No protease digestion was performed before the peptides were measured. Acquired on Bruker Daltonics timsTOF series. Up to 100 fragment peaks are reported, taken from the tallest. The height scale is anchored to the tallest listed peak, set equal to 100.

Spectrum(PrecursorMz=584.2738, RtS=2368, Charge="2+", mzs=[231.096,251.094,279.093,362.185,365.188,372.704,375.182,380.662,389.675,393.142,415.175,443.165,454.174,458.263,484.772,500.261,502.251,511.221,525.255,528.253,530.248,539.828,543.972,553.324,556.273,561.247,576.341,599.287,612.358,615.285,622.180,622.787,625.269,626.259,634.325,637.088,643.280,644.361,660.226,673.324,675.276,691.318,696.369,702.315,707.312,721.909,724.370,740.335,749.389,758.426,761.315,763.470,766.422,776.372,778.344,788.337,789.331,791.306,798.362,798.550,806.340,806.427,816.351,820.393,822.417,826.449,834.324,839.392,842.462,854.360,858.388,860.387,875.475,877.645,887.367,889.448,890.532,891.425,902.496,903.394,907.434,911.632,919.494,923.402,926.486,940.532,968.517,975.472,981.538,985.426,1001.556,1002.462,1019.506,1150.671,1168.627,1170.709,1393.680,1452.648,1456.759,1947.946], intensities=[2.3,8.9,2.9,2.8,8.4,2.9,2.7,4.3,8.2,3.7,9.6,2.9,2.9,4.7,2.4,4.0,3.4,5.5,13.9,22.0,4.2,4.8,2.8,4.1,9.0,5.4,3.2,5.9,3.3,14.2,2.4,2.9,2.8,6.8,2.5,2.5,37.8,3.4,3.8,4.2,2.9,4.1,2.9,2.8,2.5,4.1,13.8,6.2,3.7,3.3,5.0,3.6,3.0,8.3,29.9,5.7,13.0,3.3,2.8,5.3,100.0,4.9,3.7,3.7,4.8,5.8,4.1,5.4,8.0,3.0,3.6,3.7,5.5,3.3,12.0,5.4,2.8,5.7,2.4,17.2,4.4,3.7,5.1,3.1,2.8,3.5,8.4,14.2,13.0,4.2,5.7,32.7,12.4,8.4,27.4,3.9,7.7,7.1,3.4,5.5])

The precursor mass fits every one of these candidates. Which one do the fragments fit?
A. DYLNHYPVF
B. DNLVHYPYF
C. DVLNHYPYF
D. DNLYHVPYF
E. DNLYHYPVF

Answer: A (DYLNHYPVF).

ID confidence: very strong, 99%
Explained peaks:
b2: 279.09
internal-LNH: 365.19
internal-NHY: 415.18
internal-YLNH: 528.25
a5: 615.29
b5-H2O: 625.27
b5-NH3: 626.26
b5: 643.28
y6: 776.37
a6: 778.34
b6-H2O: 788.34
b6: 806.34
y7: 889.45
b7: 903.39
b8-NH3: 985.43
b8: 1002.46